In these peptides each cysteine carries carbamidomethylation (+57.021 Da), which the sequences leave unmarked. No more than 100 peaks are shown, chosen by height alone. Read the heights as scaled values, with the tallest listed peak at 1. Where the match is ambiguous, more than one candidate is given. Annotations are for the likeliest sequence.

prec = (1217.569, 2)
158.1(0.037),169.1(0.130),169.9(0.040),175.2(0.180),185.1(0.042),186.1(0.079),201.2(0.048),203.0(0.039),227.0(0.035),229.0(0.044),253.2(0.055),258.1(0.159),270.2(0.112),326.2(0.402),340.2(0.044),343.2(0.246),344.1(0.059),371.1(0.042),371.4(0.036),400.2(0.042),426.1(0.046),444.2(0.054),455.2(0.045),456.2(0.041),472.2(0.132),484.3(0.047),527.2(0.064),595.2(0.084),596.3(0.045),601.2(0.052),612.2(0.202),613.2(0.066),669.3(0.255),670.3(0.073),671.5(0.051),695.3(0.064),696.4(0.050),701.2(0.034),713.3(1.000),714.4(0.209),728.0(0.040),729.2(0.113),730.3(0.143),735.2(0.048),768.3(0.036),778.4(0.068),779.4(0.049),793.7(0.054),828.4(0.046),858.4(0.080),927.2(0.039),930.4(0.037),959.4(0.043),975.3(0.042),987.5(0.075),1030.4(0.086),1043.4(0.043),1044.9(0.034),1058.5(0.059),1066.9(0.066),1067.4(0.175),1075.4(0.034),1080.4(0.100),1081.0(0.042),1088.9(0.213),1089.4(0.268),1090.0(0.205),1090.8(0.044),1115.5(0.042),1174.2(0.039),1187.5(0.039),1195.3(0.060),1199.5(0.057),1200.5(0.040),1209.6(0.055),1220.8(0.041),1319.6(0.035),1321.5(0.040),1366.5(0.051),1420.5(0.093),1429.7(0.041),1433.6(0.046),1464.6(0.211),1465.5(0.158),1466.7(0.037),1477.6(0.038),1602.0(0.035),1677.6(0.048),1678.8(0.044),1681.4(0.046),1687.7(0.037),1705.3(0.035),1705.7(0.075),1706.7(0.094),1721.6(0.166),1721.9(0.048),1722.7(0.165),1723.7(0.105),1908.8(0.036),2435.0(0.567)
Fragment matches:
- y(1) +R, 175.2
- y(3) +PA, 343.2
- y(4) +T, 444.2
- y(6) +PA, 612.2
- y(7) +T, 713.3
- y(8) +D, 828.4
- y(10) +TT, 1030.4
- y(13) +TST, 1319.6
- y(16) +EEQ, 1705.7
- y(20) 2+, 1089.4
- b(3) +AAD, 258.1
- b(4) +I, 371.1
- b(5) +R, 527.2
- b(7) +SD, 729.2
- b(8) +E, 858.4
- b(9) +E, 987.5
- b(10) +Q, 1115.5
- b(16), 1721.6
- y(1)-NH3, 158.1
- y(2)-NH3, 229.0
- y(3)-NH3, 326.2
- y(4)-H2O, 426.1
- y(6)-NH3, 595.2
- y(7)-H2O, 695.3
- y(14)-H2O, 1429.7
- y(16)-H2O, 1687.7
- b(11)-NH3, 1199.5
- a(7), 701.2
- a(9), 959.4
- a(14), 1477.6
- y(20)-H2O 2+ or y(20)-NH3 2+, 1080.4
- y(6) isotope, 613.2
- y(7) isotope, 714.4
- y(16) isotope, 1706.7
Sequence: AADIRSDEEQTSTTTDTPATPAR
Posterior probability: 0.99
Modifications: none; Calculated monoisotopic mass: 2433.1256 Da; Matched intensity: 46%; Bond coverage: 14 of 22; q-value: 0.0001; Species: Escherichia coli; Measured neutral mass: 2433.123 Da

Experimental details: Origin (species): Escherichia coli. Conditions of this sample: material: cells. Digested with trypsin. Acquired on Orbitrap Fusion Lumos. Fragments were measured at unit resolution, so match them within 0.5 m/z.